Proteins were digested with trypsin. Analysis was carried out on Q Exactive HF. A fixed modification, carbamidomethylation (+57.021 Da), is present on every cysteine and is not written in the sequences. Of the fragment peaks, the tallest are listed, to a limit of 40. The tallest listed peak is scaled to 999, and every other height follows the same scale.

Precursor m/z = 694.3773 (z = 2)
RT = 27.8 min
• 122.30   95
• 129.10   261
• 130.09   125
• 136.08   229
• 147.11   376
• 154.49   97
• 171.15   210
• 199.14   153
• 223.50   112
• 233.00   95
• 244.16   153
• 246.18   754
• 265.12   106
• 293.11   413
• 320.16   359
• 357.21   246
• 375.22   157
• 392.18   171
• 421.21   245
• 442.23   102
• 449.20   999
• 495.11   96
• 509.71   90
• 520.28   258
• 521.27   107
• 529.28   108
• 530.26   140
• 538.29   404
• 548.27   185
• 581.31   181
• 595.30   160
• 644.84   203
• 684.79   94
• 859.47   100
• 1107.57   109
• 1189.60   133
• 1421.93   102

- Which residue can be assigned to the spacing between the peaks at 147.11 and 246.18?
  Gap: 99.07 | Match: valine (V) | Residue mass: 99.07

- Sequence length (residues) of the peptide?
  12 amino acid residues.

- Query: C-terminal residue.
  Lysine (K)

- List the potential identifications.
  VVDQSKNEELVK, 0.98

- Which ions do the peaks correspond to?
  y1-18 at 129.10, y1-17 at 130.09, y1 at 147.11, a2 at 171.15, b2 at 199.14, y2 at 246.18, b4 at 442.23, y9-17^2+ at 529.28, y10^2+ at 595.30, y11^2+ at 644.84, y10 at 1189.60

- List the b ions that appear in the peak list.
  b2 and b4.

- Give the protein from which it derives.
  Stress adaptation protein (BATR1942_20075, A0ABM5M413), residues 141 to 152.